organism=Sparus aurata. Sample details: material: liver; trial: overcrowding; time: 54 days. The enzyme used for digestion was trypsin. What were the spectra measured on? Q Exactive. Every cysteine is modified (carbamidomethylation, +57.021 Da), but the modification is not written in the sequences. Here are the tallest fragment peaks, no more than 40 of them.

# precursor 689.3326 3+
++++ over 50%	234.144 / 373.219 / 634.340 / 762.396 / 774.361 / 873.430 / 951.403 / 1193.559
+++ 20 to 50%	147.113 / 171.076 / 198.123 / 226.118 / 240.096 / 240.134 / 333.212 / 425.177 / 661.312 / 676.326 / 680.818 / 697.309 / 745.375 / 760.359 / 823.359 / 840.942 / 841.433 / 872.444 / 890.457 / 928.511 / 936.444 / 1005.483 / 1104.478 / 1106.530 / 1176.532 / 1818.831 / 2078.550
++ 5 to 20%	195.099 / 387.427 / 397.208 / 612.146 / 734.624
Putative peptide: IKEDSNSVSTDQQDSVVSK
Match confidence: very high, 99%
Competing matches: -
Molecular formula: C83H140N24O37; Calculated monoisotopic mass: 2064.9811 Da; Precursor mass error: -2.5 ppm; Source protein: Nucleotide exchange factor SIL1 (sil1, A0A671VB29); Residues: 135-153; Protein's organism: Sparus aurata; Observed mass: 2064.976 Da; Residues whose order the peaks leave open: I1-S7, D14-V16
What each peak is:
147.113 y1+
234.144 y2+
333.212 y3+
634.340 y6+
762.396 y7+
890.457 y8+
1005.483 y9+
1106.530 y10+
1193.559 y11+
774.361 b7+
873.430 b8+
1176.532 b11+
745.375 y7-NH3+
872.444 y8-H2O+